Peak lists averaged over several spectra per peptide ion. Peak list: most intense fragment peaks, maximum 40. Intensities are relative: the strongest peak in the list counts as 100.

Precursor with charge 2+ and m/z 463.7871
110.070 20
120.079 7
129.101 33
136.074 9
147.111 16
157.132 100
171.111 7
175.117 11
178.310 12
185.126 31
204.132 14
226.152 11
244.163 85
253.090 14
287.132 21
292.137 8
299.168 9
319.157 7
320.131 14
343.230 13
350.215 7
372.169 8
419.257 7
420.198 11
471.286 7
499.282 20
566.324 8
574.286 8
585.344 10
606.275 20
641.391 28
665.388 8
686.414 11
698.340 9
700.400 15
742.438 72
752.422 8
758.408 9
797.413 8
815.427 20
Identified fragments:
y1: 147.111
y2: 244.163
y3: 343.230
y6: 641.391
y7: 742.438
b2: 185.126
y1-H2O: 129.101
y2-H2O: 226.152
y8-H2O²⁺: 419.257
b6-H2O: 566.324
b7-H2O: 665.388
a2: 157.132
int TGQ: 287.132
int GQI: 299.168
Proposed peptide: ALTGQIVPK [high, 99%]
Chemical formula: C42H75N11O12 | Monoisotopic mass: 925.5597 Da | Explained intensity: 60% | Bond coverage: 5 of 8 | From protein: Glycine dehydrogenase (decarboxylating) (gcvP, P33195) | Position in protein: 40-48 | Order not fixed by the main ion series: A1-L2, G4-I6

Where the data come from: Taxonomy: Escherichia coli. These are HCD spectra.